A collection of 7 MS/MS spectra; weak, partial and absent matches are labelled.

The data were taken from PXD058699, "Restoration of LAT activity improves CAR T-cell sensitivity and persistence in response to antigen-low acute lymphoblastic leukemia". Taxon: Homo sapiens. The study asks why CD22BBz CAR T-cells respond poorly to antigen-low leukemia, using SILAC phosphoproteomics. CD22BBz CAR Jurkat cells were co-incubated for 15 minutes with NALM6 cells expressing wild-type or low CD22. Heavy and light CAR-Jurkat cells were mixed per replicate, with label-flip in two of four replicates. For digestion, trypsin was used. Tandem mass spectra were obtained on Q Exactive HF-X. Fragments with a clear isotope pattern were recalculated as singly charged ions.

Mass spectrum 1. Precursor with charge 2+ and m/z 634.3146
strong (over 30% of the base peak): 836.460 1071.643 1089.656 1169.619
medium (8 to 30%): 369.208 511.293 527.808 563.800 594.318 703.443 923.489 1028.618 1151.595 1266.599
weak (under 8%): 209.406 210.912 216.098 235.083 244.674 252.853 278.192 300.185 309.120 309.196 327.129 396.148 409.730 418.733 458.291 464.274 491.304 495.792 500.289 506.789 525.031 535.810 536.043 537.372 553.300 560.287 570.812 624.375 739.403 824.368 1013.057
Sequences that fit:
* ESQSPDTTIQR(+6.02) - 0.90
Fragment annotation: 309.196 (y2), 327.129 (b3-H2O), 409.730 (y7-H2O^2+), 418.733 (y7^2+), 624.375 (y5), 739.403 (y6), 836.460 (y7), 923.489 (y8)

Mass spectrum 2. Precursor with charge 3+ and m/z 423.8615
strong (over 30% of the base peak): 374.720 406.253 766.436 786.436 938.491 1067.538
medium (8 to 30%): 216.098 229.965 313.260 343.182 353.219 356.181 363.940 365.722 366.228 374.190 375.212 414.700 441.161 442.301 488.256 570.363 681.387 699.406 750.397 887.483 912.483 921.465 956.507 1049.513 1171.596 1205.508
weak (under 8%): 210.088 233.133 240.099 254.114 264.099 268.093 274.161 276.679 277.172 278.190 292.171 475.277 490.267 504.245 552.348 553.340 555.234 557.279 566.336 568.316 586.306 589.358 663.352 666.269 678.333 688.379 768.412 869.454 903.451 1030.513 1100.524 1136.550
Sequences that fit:
* SQS(+79.97)TSEQEK(+4.03)R(+6.02) - 0.95
Fragment annotation: 216.098 (b2), 276.679 (y4-H2O^2+), 277.172 (y4-NH3^2+), 313.260 (y2), 442.301 (y3), 552.348 (y4-H2O), 553.340 (y4-NH3), 570.363 (y4), 681.387 (y5-H2O), 699.406 (y5), 786.436 (y6), 887.483 (y7), 956.507 (y8-H3PO4)

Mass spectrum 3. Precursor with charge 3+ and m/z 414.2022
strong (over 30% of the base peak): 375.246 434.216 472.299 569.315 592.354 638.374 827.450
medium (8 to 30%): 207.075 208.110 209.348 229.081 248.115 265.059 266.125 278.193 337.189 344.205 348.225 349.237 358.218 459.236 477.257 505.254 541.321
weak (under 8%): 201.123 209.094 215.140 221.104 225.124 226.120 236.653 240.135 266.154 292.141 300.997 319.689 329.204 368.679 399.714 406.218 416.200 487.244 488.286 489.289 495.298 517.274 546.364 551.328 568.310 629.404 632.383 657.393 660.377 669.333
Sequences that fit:
* HGAPAAPS(+79.97)PPPR(+6.02) - 0.99
Fragment annotation: 226.120 (int GAP), 236.653 (y4^2+), 240.135 (int APA), 248.115 (b3-H2O), 266.125 (b3), 278.193 (y2), 319.689 (y6-H3PO4^2+), 337.189 (int PAAP), 358.218 (y3-NH3), 368.679 (y6^2+), 375.246 (y3), 406.218 (a5), 434.216 (b5), 472.299 (y4), 477.257 (a6), 487.244 (b6-H2O), 505.254 (b6), 541.321 (y5-H3PO4), 638.374 (y6-H3PO4)

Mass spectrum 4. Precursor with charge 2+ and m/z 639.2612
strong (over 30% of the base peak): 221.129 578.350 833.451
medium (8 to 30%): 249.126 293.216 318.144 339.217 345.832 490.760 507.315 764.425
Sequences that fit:
* TFS(+79.97)WAS(+79.97)VTSK(+4.03) - 0.45
* T(+79.97)FSWAS(+79.97)VTSK(+4.03) - 0.45
These differ only in where the modification sits.
Fragment annotation (best match): 221.129 (a2), 249.126 (b2), 318.144 (b3-H3PO4), 339.217 (y3), 507.315 (y5-H3PO4), 578.350 (y6-H3PO4), 764.425 (y7-H3PO4)

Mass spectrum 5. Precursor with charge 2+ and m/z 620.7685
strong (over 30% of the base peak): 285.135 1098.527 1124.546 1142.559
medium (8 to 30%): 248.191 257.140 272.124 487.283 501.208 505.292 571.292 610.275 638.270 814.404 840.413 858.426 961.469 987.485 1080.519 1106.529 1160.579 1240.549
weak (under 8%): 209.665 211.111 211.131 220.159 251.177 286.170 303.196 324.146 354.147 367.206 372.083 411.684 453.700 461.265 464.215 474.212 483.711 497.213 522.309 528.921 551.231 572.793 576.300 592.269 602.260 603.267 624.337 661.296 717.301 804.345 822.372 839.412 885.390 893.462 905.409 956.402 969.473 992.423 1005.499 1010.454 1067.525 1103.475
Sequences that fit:
* HFSEHPSTS(+79.97)K(+4.03) - 0.55
* HFSEHPST(+79.97)SK(+4.03) - 0.25
* HFSEHPS(+79.97)TSK(+4.03) - 0.20
These differ only in where the modification sits.
Fragment annotation (best match): 220.159 (y2-H3PO4), 257.140 (a2), 285.135 (b2), 411.684 (b7^2+), 501.208 (b4), 505.292 (y5-H3PO4), 603.267 (y5), 610.275 (a5), 638.270 (b5), 717.301 (b6-H2O), 804.345 (b7-H2O), 858.426 (y8-H3PO4), 956.402 (y8), 992.423 (b9-H3PO4), 1005.499 (y9-H3PO4), 1103.475 (y9)

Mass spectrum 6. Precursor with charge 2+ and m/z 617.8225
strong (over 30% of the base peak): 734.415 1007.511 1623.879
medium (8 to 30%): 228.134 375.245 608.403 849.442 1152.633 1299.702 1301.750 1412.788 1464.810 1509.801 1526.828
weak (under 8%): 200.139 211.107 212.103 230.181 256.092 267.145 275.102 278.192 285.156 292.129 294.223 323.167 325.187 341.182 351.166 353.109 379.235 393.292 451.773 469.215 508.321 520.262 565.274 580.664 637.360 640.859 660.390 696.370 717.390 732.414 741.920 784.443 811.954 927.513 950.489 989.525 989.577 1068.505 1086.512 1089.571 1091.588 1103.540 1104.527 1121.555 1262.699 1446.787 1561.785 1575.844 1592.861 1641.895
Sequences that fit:
* LNGTDPEDVIR(+6.02) - 0.99
Fragment annotation: 200.139 (a2), 211.107 (b2-NH3), 228.134 (b2), 267.145 (b3-H2O), 285.156 (b3), 294.223 (y2), 393.292 (y3), 508.321 (y4), 637.360 (y5), 717.390 (y6-NH3), 734.415 (y6), 849.442 (y7), 950.489 (y8), 1007.511 (y9), 1103.540 (y10-H2O), 1104.527 (y10-NH3), 1121.555 (y10)

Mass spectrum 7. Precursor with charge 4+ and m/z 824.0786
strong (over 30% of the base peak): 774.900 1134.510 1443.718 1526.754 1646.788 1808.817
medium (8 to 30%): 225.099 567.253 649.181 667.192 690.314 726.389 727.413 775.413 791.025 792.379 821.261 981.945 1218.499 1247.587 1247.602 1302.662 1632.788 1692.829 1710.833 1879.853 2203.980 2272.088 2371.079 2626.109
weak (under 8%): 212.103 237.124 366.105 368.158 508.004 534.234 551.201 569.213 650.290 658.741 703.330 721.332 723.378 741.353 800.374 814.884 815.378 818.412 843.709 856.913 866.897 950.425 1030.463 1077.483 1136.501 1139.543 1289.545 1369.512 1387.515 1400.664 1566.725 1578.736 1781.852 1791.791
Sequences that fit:
* SHMSGS(+79.97)PGPGGS(+79.97)NTAPST(+79.97)PVIGGSDKPGMEEK - 0.20
* SHMS(+79.97)GSPGPGGS(+79.97)NTAPST(+79.97)PVIGGSDKPGMEEK - 0.15
* SHMSGS(+79.97)PGPGGSNT(+79.97)APST(+79.97)PVIGGSDKPGMEEK - 0.10
* SHMSGS(+79.97)PGPGGS(+79.97)NTAPS(+79.97)TPVIGGSDKPGMEEK - 0.10
These differ only in where the modification sits.
Fragment annotation (best match): 212.103 (int GPG), 225.099 (b2), 366.105 (int PST(+79.97)), 551.201 (b12-H3PO4^2+), 569.213 (b6-H3PO4), 649.181 (b6-H2O), 658.741 (b14-H3PO4^2+), 667.192 (b6), 690.314 (y6), 818.412 (y7), 821.261 (b8), 981.945 (y19-H2O^2+), 1077.483 (y10), 1134.510 (y11), 1247.587 (y12), 1387.515 (b15-H3PO4), 1443.718 (y14), 1526.754 (y15-H3PO4), 1710.833 (y17-H3PO4), 1791.791 (y17-NH3), 1808.817 (y17), 1879.853 (y18)